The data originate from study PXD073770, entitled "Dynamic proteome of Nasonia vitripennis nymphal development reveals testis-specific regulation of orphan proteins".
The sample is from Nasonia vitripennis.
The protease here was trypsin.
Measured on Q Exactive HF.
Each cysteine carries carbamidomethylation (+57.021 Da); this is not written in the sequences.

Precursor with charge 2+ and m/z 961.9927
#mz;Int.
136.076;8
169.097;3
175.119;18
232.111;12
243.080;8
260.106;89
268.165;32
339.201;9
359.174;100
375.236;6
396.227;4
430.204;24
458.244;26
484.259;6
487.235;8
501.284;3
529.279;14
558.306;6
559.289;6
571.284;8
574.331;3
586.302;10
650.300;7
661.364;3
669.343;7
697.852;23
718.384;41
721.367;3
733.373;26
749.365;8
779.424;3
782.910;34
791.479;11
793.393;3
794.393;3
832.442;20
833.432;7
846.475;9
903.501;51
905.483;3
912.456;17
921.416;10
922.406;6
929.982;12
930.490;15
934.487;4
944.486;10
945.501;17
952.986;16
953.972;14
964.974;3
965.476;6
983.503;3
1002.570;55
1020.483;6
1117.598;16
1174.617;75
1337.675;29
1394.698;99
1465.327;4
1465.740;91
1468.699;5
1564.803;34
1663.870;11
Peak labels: 175.119: y1 | 375.236: y3 | 574.331: y5 | 661.364: y6 | 718.384: y7 | 846.475: y8 | 903.501: y9 | 1002.570: y10 | 1117.598: y11 | 1174.617: y12 | 1337.675: y13 | 669.343: y13^2 | 1394.698: y14 | 697.852: y14^2 | 1465.740: y15 | 733.373: y15^2 | 1564.803: y16 | 782.910: y16^2 | 1663.870: y17 | 832.442: y17^2 | 912.456: y18^2 | 260.106: b2 | 359.174: b3 | 458.244: b4 | 529.279: b5 | 586.302: b6 | 749.365: b7 | 921.416: b9 | 1020.483: b10 | 232.111: a2 | 501.284: a5 | 558.306: a6 | 721.367: a7 | 952.986: precursor-H2O^2 | 136.076: Imm-Y
Potential peptides:
1) VCVVAGYGDVGKGSAQSLR: 99%
Mods: only the fixed ones
Elemental formula: C81H135N25O27S
Calculated mass: 1921.9680 Da
Precursor error: +1.5 ppm
Share of listed intensity explained: 80%
Cleavages seen: 16 of 18
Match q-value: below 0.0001
Protein match: Adenosylhomocysteinase (A0A7M6UV94)
Residues the ladder does not order: A15-Q16, S17-L18